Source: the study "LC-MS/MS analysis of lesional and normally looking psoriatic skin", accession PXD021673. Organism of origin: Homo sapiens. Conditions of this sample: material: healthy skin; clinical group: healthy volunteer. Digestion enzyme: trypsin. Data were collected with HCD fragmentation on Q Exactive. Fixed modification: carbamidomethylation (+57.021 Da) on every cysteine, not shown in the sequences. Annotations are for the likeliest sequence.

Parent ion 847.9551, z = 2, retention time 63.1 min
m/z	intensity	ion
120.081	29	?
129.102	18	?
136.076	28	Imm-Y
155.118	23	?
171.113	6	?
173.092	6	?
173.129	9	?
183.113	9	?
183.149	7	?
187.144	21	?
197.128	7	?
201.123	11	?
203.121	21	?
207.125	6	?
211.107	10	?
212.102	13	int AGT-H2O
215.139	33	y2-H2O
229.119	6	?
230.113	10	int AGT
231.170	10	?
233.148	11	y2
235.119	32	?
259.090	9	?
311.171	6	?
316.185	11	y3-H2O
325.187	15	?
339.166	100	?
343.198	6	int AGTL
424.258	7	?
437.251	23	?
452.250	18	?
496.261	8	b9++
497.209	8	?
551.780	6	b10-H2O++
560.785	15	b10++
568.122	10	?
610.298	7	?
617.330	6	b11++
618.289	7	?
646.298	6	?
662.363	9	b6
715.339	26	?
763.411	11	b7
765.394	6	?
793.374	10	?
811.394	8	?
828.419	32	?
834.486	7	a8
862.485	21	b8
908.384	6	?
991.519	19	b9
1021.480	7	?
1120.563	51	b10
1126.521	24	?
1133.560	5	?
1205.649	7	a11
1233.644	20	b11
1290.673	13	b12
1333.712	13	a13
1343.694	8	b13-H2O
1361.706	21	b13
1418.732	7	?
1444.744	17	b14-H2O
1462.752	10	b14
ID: YRAGTLTVEELGATLT
Confidence: confident
Molecular formula: C74H123N19O26 | Calculated mass: 1693.8887 Da | Error: +4.1 ppm | Backbone bonds with an ion: 9 of 15 | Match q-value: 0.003 | Observed mass: 1693.896 Da | Peptide ends: one end was not made by the enzyme | Residues the ladder does not order: Y1-L6, L15-T16